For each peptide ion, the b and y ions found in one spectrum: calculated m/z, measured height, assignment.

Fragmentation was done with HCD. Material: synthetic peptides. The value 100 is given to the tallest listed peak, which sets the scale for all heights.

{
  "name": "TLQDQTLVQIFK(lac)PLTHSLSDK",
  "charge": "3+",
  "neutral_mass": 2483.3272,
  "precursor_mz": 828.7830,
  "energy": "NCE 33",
  "mz": [147.113, 215.139, 262.140, 343.198, 349.172, 458.225, 549.288, 586.283, 599.327, 672.862, 686.347, 687.331, 729.404, 787.394, 793.433, 800.415, 842.967, 899.509, 900.479, 997.531, 1027.542, 1197.647, 1344.716, 1457.800, 1585.858, 1684.927],
  "relInt": [10, 27, 2, 11, 7, 6, 8, 4, 5, 4, 11, 6, 3, 14, 7, 6, 3, 5, 6, 100, 7, 22, 33, 14, 8, 5],
  "assignment": ["y1", "b2", "y2", "b3", "y3", "b4", "y5", "b5", "y10^2+", "y11^2+", "y6", "b6", "y12^2+", "y7", "y13^2+", "b7", "y14^2+", "y15^2+", "y8", "y9", "b9", "y10", "y11", "y12", "y13", "y14"]
}

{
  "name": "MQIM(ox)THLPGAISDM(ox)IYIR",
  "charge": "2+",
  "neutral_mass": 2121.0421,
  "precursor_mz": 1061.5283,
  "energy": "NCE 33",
  "mz": [175.119, 260.106, 288.203, 373.190, 621.273, 711.386, 758.332, 871.416, 1209.612, 1251.640, 1364.724],
  "relInt": [43, 25, 10, 19, 7, 19, 36, 26, 96, 100, 17],
  "assignment": ["y1", "b2", "y2", "b3", "b5", "y5", "b6", "b7", "b11", "y11", "y12"]
}

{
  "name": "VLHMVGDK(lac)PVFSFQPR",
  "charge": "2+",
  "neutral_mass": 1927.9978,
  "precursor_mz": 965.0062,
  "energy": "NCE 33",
  "mz": [175.119, 213.160, 272.172, 350.219, 481.259, 547.299, 580.328, 634.331, 752.376, 781.399, 858.930, 952.492, 977.520, 1177.636, 1292.663, 1349.685, 1448.753, 1579.794],
  "relInt": [23, 8, 13, 100, 26, 6, 6, 6, 5, 8, 4, 6, 52, 54, 9, 71, 45, 36],
  "assignment": ["y1", "b2", "y2", "b3", "b4", "y4", "b5", "y5", "b7", "y6", "y14^2+", "b8", "y8", "y9", "y10", "y11", "y12", "y13"]
}